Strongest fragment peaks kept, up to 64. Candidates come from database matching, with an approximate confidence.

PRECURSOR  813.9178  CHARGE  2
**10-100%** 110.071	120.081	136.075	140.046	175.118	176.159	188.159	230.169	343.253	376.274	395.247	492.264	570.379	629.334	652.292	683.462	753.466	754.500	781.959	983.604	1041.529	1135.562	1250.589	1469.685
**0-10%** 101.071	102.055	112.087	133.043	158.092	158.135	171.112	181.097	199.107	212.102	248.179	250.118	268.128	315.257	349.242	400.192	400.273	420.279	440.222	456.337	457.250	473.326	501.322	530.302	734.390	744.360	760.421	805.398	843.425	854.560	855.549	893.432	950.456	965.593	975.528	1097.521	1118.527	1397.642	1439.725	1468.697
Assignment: [+229.1629]-FDC[+57.0215]IQGFLNGAR - almost certain, 99%
Mods: a TMT 6/10/11-plex tag on the N-terminus and carbamidomethylation on C3 | Theoretical neutral mass: 1625.8187 Da | Precursor mass error: +1.4 ppm | Matched intensity: 47% | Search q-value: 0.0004 | From protein: Chitin-binding type-2 domain-containing protein (NEMVEDRAFT_v1g214761, A7SN02) | Organism: Nematostella vectensis | Measured neutral mass: 1625.821 Da | Residues the ladder does not order: I4-Q5, L8-A11
Peak labels: tag ion = 230.169, b2 = 492.264, y10 = 1135.562, y1 = 175.118, imm. F = 120.081, y11 = 1250.589, b3 = 652.292, a1 = 349.242, b7 = 1097.521, b6 = 950.456, imm. Q = 101.071, y7 = 734.390, y1-NH3 = 158.092, precursor-NH3++ = 805.398, imm. R-NH3 = 112.087, y10-NH3 = 1118.527, b5 = 893.432, y4-NH3 = 400.192, y9 = 975.528, y5 = 530.302, imm. C(cam) = 133.043

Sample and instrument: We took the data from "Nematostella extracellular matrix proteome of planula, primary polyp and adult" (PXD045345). Sample origin: Nematostella vectensis. Recorded for this sample: material: decellularized mesoglea (extracellular matrix). Proteolytic enzyme: trypsin. Instrument for these spectra: Q Exactive.